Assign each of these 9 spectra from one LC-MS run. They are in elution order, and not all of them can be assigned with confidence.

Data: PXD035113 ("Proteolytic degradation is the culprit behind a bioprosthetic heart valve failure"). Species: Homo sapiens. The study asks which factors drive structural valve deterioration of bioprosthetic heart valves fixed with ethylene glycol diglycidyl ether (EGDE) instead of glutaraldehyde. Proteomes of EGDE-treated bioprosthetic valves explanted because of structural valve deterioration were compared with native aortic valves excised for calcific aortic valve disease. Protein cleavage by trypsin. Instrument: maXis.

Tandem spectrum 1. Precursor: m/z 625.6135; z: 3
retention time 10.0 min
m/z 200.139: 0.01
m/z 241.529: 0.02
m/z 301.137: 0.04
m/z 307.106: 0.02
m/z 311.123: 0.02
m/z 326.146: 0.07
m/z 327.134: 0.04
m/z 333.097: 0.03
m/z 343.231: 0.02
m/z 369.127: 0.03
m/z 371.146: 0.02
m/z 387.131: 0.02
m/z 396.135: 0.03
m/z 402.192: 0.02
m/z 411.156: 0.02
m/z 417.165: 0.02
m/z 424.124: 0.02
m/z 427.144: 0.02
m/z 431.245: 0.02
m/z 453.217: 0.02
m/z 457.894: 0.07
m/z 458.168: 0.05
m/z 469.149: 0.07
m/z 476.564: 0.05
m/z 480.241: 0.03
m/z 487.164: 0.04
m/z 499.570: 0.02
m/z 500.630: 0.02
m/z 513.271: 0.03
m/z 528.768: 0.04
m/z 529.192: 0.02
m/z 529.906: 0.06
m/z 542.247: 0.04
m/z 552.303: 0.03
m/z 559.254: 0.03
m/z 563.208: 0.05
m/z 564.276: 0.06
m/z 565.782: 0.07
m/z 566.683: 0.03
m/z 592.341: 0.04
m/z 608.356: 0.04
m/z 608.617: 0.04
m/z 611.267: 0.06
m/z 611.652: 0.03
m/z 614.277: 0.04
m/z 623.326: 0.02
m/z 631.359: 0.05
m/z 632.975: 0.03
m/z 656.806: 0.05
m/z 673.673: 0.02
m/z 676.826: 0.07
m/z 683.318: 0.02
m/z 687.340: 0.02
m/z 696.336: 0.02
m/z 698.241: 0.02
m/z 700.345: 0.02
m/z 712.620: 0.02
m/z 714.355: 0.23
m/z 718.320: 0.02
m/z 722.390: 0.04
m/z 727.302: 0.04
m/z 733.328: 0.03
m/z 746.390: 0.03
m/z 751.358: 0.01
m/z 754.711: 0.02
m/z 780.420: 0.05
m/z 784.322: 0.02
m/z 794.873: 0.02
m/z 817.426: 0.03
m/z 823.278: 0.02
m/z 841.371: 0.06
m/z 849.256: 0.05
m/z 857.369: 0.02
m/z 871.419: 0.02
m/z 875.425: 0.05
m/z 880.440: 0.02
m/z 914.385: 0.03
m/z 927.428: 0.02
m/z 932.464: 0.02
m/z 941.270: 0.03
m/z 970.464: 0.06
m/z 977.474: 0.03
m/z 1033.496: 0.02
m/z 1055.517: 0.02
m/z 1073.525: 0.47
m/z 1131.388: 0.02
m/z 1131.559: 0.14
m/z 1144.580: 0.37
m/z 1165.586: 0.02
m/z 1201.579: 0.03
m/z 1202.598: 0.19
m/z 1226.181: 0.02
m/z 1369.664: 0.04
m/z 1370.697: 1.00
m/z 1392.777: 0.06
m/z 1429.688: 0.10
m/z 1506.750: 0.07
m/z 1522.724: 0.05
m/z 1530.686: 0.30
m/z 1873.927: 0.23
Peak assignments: {"y3 +PVK": 343.231, "y5 +C[Carbamidomethyl]K": 631.359, "y7 +DE": 875.425, "y9 +PT": 1073.525, "y13": 1530.686, "y9-18": 1055.517, "y10-17^2": 564.276, "y12-18^2": 676.826, "b4-18": 487.164, "internal-C[Carbamidomethyl]PE": 387.131, "internal-C[Carbamidomethyl]PEA": 458.168, "internal-PEAPTD": 611.267}
First choice: [Carbamidomethyl]-EGTC[Carbamidomethyl]PEAPTDEC[Carbamidomethyl]KPVK
Conf.: long shot, 25%
Next best: EGTC[Carbamidomethyl]PEAPTDE[Carbamidomethyl]C[Carbamidomethyl]KPVK (long shot, 5%)
Localization is not certain.

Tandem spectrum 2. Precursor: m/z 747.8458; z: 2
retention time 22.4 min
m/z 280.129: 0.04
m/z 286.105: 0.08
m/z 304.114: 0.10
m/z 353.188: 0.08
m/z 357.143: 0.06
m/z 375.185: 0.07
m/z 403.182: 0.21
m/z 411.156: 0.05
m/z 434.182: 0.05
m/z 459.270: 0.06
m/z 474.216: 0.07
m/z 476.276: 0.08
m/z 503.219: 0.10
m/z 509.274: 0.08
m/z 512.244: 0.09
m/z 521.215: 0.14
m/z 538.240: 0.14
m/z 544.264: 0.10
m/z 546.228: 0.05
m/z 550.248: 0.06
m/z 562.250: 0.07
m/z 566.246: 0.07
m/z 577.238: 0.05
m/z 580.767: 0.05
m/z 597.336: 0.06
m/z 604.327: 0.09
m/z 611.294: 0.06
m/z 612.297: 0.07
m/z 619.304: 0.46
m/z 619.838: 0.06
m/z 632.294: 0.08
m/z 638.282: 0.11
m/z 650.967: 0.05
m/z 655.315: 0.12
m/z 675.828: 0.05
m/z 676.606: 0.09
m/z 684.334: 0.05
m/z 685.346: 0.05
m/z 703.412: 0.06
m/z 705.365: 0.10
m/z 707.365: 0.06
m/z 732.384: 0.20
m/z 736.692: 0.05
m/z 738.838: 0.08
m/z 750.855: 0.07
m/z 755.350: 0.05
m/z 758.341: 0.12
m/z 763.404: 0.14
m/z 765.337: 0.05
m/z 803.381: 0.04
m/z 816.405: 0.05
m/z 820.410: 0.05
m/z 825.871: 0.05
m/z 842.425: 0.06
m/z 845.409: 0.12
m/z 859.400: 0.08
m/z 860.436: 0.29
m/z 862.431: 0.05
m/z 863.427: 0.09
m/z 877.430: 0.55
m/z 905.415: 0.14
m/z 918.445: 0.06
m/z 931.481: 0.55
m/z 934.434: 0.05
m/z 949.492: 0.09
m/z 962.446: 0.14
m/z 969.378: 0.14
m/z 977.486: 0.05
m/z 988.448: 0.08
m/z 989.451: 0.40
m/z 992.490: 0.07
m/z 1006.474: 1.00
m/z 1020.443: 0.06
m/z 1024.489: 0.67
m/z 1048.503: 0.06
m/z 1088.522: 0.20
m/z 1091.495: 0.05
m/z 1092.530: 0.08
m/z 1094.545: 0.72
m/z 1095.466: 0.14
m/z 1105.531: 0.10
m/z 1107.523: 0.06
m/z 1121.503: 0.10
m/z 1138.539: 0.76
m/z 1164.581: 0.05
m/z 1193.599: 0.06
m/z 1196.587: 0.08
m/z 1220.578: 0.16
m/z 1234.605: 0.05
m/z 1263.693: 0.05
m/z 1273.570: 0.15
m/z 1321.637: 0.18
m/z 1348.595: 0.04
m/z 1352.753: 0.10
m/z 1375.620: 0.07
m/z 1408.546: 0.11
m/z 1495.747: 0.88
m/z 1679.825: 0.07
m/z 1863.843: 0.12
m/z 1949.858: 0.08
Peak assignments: none made
First choice: none found

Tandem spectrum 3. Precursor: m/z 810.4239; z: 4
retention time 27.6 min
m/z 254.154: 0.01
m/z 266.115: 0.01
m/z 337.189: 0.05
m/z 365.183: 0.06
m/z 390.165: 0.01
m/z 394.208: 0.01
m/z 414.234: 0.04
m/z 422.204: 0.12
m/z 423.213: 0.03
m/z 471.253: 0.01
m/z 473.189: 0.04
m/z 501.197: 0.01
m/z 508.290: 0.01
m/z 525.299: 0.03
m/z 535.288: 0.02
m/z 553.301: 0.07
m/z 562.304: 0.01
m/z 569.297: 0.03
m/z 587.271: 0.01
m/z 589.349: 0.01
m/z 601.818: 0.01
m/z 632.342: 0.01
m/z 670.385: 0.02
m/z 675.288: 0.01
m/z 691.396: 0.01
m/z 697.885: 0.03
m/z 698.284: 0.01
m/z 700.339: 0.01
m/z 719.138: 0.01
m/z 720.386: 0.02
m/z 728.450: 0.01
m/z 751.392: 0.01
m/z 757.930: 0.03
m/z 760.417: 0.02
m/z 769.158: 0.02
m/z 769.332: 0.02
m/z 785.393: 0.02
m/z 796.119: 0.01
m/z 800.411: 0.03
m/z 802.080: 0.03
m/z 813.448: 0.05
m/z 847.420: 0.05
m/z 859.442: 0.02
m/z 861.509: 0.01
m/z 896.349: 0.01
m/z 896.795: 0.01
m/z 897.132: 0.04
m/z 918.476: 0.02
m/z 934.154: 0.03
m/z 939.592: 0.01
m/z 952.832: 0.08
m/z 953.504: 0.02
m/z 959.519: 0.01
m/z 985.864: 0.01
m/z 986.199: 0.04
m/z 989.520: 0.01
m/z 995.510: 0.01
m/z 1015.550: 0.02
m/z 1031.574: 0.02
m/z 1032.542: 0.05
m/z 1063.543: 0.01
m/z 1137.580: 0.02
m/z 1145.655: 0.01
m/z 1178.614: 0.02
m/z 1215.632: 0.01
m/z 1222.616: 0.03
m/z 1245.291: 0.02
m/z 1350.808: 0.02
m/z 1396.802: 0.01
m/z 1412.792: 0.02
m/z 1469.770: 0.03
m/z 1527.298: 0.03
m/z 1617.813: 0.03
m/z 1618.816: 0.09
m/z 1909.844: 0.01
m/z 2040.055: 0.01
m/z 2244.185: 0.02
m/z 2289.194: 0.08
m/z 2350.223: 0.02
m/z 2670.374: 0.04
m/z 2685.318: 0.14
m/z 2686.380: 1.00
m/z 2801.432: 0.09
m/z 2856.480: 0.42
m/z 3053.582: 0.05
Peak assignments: none made
First choice: no peptide assigned

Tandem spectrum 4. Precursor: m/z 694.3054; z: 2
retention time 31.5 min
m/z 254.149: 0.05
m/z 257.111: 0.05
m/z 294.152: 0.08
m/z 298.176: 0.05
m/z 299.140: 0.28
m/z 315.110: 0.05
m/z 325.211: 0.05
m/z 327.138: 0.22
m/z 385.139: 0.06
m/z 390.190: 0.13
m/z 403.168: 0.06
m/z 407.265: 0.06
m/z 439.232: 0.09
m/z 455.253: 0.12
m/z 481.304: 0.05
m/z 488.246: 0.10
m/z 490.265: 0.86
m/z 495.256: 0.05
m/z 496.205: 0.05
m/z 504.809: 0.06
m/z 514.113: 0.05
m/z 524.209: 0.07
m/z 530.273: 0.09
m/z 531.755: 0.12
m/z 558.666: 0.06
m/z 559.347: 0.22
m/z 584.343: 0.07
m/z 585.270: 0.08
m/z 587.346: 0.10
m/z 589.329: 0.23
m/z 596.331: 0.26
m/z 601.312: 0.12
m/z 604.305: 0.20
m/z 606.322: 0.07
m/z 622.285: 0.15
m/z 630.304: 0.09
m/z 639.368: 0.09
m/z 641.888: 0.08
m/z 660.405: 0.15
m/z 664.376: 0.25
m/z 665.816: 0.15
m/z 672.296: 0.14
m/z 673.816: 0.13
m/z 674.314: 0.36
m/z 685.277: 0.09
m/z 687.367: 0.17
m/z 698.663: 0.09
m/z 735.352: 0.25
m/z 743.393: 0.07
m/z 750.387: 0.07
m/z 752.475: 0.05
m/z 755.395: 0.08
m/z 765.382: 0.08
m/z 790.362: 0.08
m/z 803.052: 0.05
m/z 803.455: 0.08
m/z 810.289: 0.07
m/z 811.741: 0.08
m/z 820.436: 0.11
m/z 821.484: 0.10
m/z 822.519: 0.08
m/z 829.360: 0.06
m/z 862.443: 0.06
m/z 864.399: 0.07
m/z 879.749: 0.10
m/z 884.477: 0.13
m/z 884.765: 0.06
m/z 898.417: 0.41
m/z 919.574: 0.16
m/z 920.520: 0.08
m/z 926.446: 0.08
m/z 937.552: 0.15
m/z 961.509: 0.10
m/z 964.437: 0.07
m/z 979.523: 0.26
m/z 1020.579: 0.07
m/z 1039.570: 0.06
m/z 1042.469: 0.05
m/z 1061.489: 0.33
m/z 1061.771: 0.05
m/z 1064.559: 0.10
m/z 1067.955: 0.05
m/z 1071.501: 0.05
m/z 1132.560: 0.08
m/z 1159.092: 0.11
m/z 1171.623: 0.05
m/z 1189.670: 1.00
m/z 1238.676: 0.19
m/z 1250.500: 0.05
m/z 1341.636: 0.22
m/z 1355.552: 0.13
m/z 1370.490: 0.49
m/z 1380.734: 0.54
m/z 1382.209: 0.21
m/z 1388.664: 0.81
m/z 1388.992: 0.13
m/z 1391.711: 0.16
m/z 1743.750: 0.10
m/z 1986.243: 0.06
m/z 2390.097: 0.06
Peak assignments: {"y5": 604.305, "y6 +M": 735.352, "y7 +Y": 898.417, "y8 +Y": 1061.489, "b2 +YY": 327.138, "a2": 299.140}
First choice: YYYYMDVWGK
Conf.: likely, 80%

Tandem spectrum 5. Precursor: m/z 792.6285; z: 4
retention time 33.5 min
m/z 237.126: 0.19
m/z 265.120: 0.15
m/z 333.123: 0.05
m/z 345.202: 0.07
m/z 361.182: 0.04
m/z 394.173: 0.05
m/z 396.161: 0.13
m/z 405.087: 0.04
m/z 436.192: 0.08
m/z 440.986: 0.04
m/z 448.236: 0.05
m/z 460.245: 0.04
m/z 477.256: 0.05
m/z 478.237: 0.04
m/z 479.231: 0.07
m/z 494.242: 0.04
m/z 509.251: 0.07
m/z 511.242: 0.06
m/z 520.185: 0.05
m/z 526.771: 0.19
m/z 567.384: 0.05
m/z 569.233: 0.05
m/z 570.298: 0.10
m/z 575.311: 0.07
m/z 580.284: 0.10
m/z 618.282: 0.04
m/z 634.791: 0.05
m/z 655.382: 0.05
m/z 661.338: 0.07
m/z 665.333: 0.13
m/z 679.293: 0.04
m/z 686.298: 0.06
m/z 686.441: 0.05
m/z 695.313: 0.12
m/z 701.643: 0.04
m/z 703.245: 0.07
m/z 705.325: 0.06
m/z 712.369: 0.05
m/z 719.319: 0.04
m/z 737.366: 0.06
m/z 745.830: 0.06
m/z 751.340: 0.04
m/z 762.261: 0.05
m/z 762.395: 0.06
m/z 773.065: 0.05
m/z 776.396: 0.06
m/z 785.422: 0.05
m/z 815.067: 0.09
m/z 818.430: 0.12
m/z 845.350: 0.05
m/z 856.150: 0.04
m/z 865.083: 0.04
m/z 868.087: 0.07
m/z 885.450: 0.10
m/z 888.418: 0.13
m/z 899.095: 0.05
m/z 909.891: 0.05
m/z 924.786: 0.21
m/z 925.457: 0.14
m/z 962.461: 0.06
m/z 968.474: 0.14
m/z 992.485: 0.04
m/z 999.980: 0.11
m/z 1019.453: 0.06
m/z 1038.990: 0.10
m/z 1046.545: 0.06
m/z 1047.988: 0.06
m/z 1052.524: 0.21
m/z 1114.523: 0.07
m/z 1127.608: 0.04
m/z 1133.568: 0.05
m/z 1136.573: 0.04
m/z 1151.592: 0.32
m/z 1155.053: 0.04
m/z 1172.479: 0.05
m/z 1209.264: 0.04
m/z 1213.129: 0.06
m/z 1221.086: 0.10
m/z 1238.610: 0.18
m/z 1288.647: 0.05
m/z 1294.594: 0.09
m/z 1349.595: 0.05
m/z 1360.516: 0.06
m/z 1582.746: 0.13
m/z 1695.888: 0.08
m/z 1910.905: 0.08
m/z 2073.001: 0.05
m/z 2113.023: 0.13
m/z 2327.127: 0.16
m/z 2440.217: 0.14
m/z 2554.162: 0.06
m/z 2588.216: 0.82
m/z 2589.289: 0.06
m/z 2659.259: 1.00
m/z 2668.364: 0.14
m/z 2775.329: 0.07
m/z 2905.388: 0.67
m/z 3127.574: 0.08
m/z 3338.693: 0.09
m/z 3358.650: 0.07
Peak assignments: {"y5": 575.311, "y7 +DK": 818.430, "y9 +YA": 1052.524, "y9^2": 526.771, "y10 +V": 1151.592, "y11 +S": 1238.610, "y18": 2113.023, "y21^2 +DVN": 1221.086, "y22 +F": 2588.216, "y22^2": 1294.594, "y23 +A": 2659.259, "y24^3 +L": 924.786, "y25^3 +M": 968.474, "b2 +TY": 265.120, "b3 +M": 396.161, "b4 +L": 509.251, "b5 +A": 580.284, "b22^3": 865.083, "y4-18": 460.245, "y10-18": 1133.568, "y18-18^2": 1047.988, "y20-17^2": 1155.053, "b12-18^2": 705.325, "a2": 237.126, "internal-NW[Dioxidation]": 333.123}
First choice: TYMLAFDVNDEKNW[Dioxidation]GLSVYADKPETTK
Conf.: long shot, 35%

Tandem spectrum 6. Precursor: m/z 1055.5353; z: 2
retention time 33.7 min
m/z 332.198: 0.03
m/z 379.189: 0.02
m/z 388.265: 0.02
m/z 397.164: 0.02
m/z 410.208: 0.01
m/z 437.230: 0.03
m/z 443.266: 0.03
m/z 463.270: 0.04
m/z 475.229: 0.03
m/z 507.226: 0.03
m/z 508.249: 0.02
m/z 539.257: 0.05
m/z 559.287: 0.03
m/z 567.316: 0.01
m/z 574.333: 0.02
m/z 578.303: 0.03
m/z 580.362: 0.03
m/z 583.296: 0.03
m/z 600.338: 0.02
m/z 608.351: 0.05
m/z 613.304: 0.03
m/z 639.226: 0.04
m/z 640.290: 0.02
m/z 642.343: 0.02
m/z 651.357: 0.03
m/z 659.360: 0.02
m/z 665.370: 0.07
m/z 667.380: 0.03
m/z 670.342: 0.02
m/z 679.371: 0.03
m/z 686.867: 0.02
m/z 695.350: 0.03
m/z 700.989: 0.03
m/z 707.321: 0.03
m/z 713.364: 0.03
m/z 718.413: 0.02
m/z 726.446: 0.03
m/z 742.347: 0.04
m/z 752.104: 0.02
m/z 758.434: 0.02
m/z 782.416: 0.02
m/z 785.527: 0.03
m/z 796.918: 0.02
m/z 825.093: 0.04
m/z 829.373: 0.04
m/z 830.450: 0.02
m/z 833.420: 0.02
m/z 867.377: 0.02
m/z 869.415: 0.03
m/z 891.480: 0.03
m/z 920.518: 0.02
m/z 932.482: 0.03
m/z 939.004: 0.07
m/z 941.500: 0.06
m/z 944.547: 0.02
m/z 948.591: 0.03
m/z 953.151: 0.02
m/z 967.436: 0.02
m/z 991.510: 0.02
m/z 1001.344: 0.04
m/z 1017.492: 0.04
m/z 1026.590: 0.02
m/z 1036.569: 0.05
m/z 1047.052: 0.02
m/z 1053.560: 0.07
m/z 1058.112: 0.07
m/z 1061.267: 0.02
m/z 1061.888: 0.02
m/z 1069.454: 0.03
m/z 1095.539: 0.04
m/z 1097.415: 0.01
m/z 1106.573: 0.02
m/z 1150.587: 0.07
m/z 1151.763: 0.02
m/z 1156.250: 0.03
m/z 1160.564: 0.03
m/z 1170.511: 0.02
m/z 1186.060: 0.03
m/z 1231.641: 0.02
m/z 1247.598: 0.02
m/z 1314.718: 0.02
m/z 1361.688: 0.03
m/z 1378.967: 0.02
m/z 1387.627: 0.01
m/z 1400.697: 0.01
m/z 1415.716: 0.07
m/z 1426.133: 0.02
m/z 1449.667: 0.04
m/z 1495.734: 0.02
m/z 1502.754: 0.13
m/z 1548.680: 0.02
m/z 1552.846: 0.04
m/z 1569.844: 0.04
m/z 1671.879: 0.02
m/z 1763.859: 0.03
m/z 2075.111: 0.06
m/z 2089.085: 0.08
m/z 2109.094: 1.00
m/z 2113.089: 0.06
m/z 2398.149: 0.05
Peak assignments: {"y7": 833.420, "y10 +QQA": 1160.564, "y11 +A": 1231.641, "y13 +PS": 1415.716, "y14 +S": 1502.754, "b5": 608.351, "y9-17^2": 508.249, "b9-18": 932.482, "parent-17^2": 1047.052}
First choice: YALFLSPSAQQASWQVSAR
Conf.: toss-up, 45%

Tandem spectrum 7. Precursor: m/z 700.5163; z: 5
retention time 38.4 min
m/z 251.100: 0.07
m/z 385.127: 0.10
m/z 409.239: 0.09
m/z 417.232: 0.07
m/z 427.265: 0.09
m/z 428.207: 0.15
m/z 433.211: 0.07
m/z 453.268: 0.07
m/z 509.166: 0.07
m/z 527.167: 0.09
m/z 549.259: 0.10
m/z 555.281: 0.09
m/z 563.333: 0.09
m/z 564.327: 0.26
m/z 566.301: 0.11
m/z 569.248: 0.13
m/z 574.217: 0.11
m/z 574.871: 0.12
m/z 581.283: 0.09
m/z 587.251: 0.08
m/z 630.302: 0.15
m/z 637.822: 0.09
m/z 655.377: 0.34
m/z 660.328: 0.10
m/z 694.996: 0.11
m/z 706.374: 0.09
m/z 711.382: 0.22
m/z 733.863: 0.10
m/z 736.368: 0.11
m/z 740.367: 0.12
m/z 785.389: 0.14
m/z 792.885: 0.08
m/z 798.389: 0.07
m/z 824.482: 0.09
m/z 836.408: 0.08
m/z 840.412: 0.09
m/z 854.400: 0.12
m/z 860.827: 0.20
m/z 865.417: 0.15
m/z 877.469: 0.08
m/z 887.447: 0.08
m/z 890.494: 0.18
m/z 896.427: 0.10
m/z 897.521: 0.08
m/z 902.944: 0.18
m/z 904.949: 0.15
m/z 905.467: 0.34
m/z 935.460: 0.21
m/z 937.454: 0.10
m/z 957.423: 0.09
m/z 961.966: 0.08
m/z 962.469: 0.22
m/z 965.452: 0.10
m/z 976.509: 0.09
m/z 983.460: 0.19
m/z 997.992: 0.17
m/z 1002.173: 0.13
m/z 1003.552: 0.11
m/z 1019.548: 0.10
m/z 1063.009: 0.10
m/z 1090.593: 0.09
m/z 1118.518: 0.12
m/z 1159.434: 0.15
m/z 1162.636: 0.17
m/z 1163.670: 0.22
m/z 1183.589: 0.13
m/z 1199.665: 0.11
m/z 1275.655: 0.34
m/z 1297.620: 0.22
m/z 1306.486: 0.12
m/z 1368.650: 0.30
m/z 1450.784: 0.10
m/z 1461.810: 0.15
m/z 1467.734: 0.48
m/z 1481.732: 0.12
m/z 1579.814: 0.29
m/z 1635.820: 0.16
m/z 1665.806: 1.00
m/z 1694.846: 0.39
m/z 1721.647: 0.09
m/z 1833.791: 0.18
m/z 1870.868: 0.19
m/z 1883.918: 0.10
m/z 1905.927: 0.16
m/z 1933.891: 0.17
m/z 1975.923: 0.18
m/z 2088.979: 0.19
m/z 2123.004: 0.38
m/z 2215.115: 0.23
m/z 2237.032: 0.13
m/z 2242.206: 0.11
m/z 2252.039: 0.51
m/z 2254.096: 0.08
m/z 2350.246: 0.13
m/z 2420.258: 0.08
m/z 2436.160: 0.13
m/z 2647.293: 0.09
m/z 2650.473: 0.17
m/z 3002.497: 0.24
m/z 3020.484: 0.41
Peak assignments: {"y6": 736.368, "y7 +E": 865.417, "y7^2": 433.211, "y11": 1297.620, "y12 +A": 1368.650, "y13 +L": 1481.732, "y15 +PS": 1665.806, "b3 +SHC[Carbamidomethyl]": 385.127, "b5 +IA": 569.248, "b11": 1306.486, "b15^2": 860.827, "b10-18": 1159.434}
First choice: SHC[Carbamidomethyl]IAEVENDEMPADLPSLAADFVESKDVC[Carbamidomethyl]K plus a sodium ion in place of a proton (+21.982 Da), site not determined
Conf.: toss-up, 40%

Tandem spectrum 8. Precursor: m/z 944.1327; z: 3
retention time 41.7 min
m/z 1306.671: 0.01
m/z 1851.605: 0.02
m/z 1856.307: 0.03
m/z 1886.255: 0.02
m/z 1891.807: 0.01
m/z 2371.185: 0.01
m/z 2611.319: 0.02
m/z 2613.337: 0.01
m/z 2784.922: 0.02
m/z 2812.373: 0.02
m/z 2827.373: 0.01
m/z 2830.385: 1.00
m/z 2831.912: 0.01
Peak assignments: none made
First choice: unassigned

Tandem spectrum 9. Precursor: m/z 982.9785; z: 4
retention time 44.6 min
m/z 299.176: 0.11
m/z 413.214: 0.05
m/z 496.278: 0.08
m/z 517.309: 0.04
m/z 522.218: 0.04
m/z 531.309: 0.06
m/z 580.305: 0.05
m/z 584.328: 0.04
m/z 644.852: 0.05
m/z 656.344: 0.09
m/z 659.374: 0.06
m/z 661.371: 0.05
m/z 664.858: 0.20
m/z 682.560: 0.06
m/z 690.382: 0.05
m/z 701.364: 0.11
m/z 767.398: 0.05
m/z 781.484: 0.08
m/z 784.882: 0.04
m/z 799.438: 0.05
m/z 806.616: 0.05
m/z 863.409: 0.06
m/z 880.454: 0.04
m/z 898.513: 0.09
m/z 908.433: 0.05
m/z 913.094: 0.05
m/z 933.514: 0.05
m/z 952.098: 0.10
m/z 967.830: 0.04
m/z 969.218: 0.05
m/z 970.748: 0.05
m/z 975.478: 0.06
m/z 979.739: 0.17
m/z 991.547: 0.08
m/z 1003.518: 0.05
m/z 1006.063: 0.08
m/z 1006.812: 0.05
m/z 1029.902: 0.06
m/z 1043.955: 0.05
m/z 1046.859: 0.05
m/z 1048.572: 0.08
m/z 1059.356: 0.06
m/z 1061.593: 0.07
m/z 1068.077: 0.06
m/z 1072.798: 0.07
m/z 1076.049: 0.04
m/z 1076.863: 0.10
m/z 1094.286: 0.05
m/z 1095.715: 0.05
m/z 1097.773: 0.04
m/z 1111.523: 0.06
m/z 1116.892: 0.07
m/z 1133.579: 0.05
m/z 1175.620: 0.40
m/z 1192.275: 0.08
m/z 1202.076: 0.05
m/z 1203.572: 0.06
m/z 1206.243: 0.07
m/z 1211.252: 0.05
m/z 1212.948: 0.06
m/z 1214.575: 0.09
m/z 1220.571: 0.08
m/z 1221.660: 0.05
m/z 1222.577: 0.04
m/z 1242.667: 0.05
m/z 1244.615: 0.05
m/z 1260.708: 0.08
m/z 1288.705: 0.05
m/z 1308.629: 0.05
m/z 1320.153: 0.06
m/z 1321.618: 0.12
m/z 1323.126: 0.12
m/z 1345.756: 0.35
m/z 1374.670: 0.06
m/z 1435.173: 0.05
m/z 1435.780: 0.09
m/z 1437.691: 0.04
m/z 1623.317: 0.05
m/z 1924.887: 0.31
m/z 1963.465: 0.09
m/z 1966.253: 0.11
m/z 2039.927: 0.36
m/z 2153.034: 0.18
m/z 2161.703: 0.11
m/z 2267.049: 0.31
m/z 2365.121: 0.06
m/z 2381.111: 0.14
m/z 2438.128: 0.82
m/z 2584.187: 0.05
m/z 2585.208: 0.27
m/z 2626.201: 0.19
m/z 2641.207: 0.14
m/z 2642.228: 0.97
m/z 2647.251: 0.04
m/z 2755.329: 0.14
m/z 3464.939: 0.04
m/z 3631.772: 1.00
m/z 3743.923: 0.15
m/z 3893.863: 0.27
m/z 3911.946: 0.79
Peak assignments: {"y22": 2584.187, "y23 +G": 2641.207, "y32^4": 908.433, "b3 +NAI": 299.176, "b5 +GG": 413.214, "b9": 898.513, "b10 +Y": 1061.593, "b11 +N": 1175.620, "b12 +L": 1288.705, "b12^2": 644.852, "b20^2": 1076.049, "y16-17": 1924.887, "b13-17^2": 664.858, "a12": 1260.708}
First choice: NAIGGKFPLYNLGFGNN[Ammonia-loss]LNYNFLENM[Oxidation]ALENHGFAR
Conf.: long shot, 5%
Next best: NAIGGKFPLYNLGFGNNLN[Ammonia-loss]YNFLENM[Oxidation]ALENHGFAR (long shot, 5%); NAIGGKFPLYNLGFGN[Ammonia-loss]NLNYNFLENM[Oxidation]ALENHGFAR (long shot, 5%); NAIGGKFPLYNLGFGNNLNYN[Ammonia-loss]FLENM[Oxidation]ALENHGFAR (long shot, 5%)
Localization is not certain.